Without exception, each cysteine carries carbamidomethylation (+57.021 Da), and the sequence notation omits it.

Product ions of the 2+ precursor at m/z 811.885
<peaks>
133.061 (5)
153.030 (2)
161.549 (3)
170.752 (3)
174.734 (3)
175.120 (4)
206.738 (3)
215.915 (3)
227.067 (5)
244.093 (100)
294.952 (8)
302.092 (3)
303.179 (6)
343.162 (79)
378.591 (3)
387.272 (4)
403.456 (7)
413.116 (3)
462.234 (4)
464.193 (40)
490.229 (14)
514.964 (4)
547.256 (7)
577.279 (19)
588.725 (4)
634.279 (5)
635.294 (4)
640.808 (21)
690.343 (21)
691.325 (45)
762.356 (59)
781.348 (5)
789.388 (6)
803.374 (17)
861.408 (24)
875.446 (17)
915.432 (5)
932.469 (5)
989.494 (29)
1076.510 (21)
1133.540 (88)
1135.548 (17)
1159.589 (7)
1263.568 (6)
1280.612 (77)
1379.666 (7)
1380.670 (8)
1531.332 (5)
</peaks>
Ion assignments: 175.120 -> y1 +R | 464.193 -> y3 +CQ(deam) | 577.279 -> y4 +L | 691.325 -> y5 +N | 762.356 -> y6 +A | 875.446 -> y7 +L | 989.494 -> y8 +N | 1076.510 -> y9 +S | 1133.540 -> y10 +G | 1280.612 -> y11 +F | 640.808 -> y11^2 | 1379.666 -> y12 +V | 690.343 -> y12^2 | 244.093 -> b2 +DQ | 343.162 -> b3 +V | 490.229 -> b4 +F | 547.256 -> b5 +G | 634.279 -> b6 +S | 861.408 -> b8 +NL | 1159.589 -> b11 +ANL | 1263.568 -> y11-NH3 | 227.067 -> b2-NH3 | 915.432 -> b9-NH3 | 462.234 -> a4 | 803.374 -> p-NH3^2 | 1380.670 -> y12+i
Proposed sequence: DQVFGSNLANLCQ(deam)R
Confidence in the match: near certain
Formula: C67H107N21O24S; Theoretical neutral mass: 1621.7519 Da; Backbone bonds with an ion: 11 of 13; Taxon: Homo sapiens; Precursor neutral mass: 1621.755 Da

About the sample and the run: Material from Homo sapiens was analysed. Proteins were subjected to digestion with trypsin. Fragmentation was done with HCD.